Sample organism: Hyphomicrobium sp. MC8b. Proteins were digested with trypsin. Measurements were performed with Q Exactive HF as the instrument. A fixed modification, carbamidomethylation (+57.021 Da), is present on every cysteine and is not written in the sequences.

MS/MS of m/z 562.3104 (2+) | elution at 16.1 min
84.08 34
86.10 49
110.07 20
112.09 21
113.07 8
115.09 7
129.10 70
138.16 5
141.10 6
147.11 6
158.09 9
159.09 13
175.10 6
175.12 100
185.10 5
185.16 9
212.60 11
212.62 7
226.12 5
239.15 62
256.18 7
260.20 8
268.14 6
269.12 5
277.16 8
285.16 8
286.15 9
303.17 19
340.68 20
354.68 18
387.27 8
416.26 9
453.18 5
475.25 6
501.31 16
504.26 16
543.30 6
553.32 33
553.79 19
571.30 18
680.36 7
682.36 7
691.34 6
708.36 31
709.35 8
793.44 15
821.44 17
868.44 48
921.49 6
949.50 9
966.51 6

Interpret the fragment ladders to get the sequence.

At charge 2+, a precursor m/z of 562.3104 gives a neutral mass of 1122.606 Da.

y ladder from the C-terminus, baseline water + proton = 19.018:
y1 175.12: +156.10 = R
y2 303.17: +128.05 = Q
y3 416.26: +113.09 = L/I
y4 553.32: +137.06 = H
y5 682.36: +129.04 = E
y6 868.44: +186.08 = W
What remains between the final y ion and the whole peptide (MH+)? 255.17 = a gap that may be R + V (this step gives no order)

b series | from N-terminus | start H+ (1.007):
b2 256.18: +255.17 = a gap that may be R + V (this step gives no order)
b4 571.30: +315.12 = a gap that may be E + W (this step gives no order)
b5 708.36: +137.06 = H
b6 821.44: +113.08 = L/I
b7 949.50: +128.06 = Q
From: last b ion; to: whole peptide (MH+ - H2O); difference: 156.10 = R

Combined: [255.17]WEHLQR. These steps give only the mass of each gap. L stands for leucine or isoleucine, which have the same mass.

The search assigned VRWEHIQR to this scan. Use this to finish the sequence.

The gap of 255.17 is VR, calculated 255.170.
Peptide mass: 1122.605 Da (calculated).

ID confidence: firm, 99%
Labelled peaks: 86.10 imm L/I, 110.07 imm H, 112.09 imm R-17, 158.09 y(1)-17, 159.09 imm W, 175.12 y(1), 239.15 b(2)-17, 256.18 b(2), 277.16 y(4)^2, 286.15 b(4)^2, 303.17 y(2), 354.68 b(5)^2, 416.26 y(3), 475.25 b(7)^2, 504.26 y(7)-17^2, 543.30 a(4), 553.32 y(4), 553.79 precursor-17^2, 571.30 b(4), 680.36 a(5), 682.36 y(5), 691.34 b(5)-17, 708.36 b(5), 793.44 a(6), 821.44 b(6), 868.44 y(6), 949.50 b(7)